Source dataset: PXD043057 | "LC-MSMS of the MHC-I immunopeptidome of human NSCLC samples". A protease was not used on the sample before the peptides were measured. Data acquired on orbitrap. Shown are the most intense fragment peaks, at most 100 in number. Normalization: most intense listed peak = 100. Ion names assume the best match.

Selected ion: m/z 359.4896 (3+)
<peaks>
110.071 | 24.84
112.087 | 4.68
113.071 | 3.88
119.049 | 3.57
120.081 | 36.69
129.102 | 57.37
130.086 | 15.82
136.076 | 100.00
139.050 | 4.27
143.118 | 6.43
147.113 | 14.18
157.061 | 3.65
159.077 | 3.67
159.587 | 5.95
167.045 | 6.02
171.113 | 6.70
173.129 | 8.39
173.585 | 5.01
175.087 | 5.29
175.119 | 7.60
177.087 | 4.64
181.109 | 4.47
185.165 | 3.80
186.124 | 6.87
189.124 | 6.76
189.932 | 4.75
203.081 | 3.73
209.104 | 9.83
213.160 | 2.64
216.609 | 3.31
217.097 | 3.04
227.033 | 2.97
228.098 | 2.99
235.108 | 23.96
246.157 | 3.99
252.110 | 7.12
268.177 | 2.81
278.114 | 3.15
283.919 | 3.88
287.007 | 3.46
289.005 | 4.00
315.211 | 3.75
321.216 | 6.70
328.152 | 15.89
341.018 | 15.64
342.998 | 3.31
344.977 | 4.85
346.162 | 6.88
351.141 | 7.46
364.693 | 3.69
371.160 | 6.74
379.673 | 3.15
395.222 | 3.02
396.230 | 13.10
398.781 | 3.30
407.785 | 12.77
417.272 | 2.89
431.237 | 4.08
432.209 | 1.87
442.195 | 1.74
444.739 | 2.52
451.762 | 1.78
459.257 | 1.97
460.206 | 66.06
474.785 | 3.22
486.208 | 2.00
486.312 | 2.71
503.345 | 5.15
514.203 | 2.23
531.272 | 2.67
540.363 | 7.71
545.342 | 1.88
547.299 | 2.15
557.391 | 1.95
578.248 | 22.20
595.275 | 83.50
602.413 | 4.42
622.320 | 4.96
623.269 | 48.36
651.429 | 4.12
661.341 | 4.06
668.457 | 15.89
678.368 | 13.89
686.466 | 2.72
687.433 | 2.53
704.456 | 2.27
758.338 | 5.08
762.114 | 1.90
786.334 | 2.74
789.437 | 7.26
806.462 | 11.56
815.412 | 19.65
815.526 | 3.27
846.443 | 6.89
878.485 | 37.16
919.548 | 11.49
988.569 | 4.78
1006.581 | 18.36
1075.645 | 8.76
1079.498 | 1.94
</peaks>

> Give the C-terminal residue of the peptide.
Alanine, A.

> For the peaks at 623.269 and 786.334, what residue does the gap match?
Peak-to-peak difference 163.065; matches tyrosine (Y), residue mass 163.063.

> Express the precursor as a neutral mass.
Evaluating 3 × (m/z − 1.00728) gives 1075.447 Da.

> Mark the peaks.
177.087 [y2], 209.104 [b2], 346.162 [b3], 173.585 [b3(2+)], 460.206 [b4], 623.269 [b5], 786.334 [b6], 159.077 [y2-H2O], 328.152 [b3-H2O], 442.195 [b4-H2O], 181.109 [a2], 432.209 [a4], 595.275 [a5], 758.338 [a6], 486.208 [internal-AHNY], 110.071 [Imm-H], 136.076 [Imm-Y]

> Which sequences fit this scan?
HAHNYYNSA (prob. 0.99)

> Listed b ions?
b2, b3, b4, b5 and b6.